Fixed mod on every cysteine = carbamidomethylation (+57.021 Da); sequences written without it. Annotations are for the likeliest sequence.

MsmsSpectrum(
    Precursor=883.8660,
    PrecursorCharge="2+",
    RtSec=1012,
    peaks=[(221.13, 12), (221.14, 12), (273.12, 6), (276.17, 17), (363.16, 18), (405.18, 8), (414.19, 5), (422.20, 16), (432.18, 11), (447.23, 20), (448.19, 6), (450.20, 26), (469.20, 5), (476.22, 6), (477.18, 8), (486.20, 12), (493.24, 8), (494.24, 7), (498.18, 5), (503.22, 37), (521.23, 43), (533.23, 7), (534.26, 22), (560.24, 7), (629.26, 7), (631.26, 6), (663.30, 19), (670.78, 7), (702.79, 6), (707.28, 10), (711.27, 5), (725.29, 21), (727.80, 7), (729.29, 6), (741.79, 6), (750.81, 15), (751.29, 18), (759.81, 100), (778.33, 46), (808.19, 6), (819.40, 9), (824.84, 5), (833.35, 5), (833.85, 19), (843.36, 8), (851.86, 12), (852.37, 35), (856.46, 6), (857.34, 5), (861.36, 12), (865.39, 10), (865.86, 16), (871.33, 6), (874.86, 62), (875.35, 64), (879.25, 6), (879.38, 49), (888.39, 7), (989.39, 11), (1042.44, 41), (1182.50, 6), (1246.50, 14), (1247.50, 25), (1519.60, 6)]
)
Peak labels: y2 = 276.17; y4 = 447.23; y5 = 534.26; y6 = 663.30; y7 = 778.33; y8 = 879.38; y9 = 1042.44; y11 = 1246.50; y13²⁺ = 702.79; y14²⁺ = 759.81; y15²⁺ = 833.35; b3 = 363.16; b4 = 450.20; b5 = 521.23; b7 = 725.29; b9 = 989.39; y8-H2O = 861.36; y11-CH4SO = 1182.50; y13-CH4SO²⁺ = 670.78; y14-CH4SO²⁺ = 727.80; y14-H2O²⁺ = 750.81; y14-NH3²⁺ = 751.29; y15-NH3²⁺ = 824.84; b4-H2O = 432.18; b5-H2O = 503.22; b6-H2O = 560.24; b7-H2O = 707.28; b8-NH3 = 871.33; a2 = 221.13; a4 = 422.20; a5 = 493.24; prec-CH4SO²⁺ = 851.86; prec-H2O²⁺ = 874.86; prec-NH3²⁺ = 875.35; int(NSA) = 273.12
Peptide call: TFNSAGM(ox)YTDESGNTR [99%]
Modified residues: oxidation on M7
Chemical formula: C71H107N21O30S
Theoretical neutral mass: 1765.7213 Da
Precursor mass error: -2.2 ppm
Backbone bonds with an ion: 12 of 15
Precursor neutral mass: 1765.717 Da

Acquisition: The sample was sourced from Flavobacterium sp. F52. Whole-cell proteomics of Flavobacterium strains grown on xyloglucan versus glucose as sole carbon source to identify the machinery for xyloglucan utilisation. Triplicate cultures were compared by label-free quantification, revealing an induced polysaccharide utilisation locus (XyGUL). The sample: strain: DSM2064 (UW101); material: whole cells; medium: minimal A medium with xyloglucan. The proteins were cleaved with trypsin. Run on Orbitrap Fusion.